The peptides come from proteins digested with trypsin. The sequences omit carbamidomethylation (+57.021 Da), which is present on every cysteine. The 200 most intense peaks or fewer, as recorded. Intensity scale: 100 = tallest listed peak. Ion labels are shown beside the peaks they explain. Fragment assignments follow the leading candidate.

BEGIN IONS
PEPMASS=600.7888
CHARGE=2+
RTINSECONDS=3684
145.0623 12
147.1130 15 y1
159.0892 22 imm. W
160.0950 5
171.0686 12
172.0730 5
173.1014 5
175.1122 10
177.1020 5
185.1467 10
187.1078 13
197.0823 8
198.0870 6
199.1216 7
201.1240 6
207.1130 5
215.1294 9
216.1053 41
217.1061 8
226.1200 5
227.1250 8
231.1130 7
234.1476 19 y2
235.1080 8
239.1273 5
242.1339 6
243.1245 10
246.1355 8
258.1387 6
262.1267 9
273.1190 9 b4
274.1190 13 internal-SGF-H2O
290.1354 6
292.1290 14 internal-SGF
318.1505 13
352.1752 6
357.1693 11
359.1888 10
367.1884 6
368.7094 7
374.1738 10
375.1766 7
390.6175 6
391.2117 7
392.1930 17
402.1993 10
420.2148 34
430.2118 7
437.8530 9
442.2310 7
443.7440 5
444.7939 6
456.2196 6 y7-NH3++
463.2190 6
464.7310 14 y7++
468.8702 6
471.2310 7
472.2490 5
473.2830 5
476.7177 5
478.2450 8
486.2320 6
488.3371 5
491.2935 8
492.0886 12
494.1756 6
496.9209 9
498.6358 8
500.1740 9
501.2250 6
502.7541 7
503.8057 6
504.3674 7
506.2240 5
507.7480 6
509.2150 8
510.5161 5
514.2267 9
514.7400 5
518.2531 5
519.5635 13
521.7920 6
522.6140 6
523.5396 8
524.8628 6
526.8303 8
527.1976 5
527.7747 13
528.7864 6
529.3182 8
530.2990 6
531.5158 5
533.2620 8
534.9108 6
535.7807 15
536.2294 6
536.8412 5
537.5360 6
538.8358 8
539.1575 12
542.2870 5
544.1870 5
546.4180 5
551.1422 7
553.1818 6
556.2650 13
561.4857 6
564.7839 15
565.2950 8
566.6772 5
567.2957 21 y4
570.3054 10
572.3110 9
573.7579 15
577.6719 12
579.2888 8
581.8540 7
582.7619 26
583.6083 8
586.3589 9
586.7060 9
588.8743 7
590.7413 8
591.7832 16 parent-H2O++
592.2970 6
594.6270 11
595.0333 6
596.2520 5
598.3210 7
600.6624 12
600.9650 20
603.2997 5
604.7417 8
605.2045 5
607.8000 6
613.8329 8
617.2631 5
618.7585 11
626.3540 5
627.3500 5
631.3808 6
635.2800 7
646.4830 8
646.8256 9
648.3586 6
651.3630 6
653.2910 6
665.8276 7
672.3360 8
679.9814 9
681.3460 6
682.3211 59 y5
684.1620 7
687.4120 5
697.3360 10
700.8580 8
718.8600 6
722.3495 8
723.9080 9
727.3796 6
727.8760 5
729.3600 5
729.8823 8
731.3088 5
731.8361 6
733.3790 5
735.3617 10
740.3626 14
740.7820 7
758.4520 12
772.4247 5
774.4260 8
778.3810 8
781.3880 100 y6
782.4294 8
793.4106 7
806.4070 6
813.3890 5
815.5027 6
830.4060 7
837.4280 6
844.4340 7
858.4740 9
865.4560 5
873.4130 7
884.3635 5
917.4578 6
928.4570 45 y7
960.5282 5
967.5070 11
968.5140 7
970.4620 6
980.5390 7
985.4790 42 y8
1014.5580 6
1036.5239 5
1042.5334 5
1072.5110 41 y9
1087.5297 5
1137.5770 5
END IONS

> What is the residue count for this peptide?
11 residues long.

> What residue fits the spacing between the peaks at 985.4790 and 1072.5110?
Taking the difference yields 87.0320, in agreement with serine (S), residue mass 87.0320.

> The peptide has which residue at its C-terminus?
Residue: lysine (K).

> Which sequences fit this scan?
1) GASGFVDFWSK (confidence 99%)

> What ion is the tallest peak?
You are looking at y6 at m/z 781.3880, which corresponds to the last 6 residues (VDFWSK), charge 1+.

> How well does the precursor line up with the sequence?
Error +1.6 ppm vs. calculated m/z 600.7878.